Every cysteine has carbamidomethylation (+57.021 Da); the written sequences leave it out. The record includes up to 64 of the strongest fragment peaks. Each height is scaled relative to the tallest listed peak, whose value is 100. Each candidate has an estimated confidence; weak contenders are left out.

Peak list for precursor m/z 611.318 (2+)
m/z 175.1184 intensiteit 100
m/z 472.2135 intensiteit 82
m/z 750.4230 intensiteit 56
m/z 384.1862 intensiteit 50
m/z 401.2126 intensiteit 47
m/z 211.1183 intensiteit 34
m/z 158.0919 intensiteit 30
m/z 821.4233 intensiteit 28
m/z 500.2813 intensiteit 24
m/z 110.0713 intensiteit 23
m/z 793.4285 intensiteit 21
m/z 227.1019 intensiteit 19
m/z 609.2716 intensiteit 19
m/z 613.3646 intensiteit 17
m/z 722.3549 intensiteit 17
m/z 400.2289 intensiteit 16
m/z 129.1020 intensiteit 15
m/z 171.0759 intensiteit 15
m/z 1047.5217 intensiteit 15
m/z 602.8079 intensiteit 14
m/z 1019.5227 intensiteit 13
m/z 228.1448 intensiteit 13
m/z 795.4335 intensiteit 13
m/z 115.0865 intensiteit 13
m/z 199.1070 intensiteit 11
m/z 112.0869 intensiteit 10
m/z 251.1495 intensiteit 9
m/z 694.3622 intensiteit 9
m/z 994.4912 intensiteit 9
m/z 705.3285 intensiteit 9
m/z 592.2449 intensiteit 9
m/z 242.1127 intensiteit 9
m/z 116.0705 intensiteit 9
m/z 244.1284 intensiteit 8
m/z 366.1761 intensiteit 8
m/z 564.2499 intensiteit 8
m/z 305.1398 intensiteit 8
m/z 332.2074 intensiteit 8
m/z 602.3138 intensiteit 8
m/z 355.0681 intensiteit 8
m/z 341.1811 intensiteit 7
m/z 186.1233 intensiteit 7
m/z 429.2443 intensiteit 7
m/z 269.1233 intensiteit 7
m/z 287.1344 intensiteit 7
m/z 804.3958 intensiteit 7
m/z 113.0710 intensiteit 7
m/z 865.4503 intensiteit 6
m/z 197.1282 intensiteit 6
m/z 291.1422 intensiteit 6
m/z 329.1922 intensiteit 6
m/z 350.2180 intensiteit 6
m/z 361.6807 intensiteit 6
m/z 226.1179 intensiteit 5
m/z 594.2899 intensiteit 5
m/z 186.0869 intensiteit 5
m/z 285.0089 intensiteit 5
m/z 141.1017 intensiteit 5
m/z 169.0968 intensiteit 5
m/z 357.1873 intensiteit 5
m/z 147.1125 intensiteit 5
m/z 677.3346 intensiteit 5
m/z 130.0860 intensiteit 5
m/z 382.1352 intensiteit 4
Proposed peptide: AREDHLVPER, probability 0.99
Calculated monoisotopic mass: 1220.6262 Da | Bonds covered: 7 of 9 | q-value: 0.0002 | Organism: Rattus norvegicus | Neutral mass: 1220.621 Da
Marked peaks:
- 175.12: y(1)
- 401.21: y(3)
- 500.28: y(4)
- 613.36: y(5)
- 750.42: y(6)
- 865.45: y(7)
- 994.49: y(8)
- 228.14: b(2)
- 357.19: b(3)
- 472.21: b(4)
- 609.27: b(5)
- 305.14: b(5)^2
- 722.35: b(6)
- 361.68: b(6)^2
- 821.42: b(7)
- 1047.52: b(9)
- 158.09: y(1)-17
- 287.13: y(2)-17
- 384.19: y(3)-17
- 211.12: b(2)-17
- 592.24: b(5)-17
- 705.33: b(6)-17
- 804.40: b(7)-17
- 329.19: a(3)
- 694.36: a(6)
- 793.43: a(7)
- 1019.52: a(9)
- 602.31: parent-18^2
- 602.81: parent-17^2
- 197.13: internal VP
- 199.11: internal PE-28
- 227.10: internal PE
- 251.15: internal HL
- 350.22: internal HLV
- 366.18: internal DHL
- 382.14: internal EDH
- 110.07: H immonium
- 112.09: R-17 immonium

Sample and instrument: The specimen is from Rattus norvegicus. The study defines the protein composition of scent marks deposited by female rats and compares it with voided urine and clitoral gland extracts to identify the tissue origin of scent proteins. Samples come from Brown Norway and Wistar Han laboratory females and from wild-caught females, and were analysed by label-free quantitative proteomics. Enzyme: trypsin.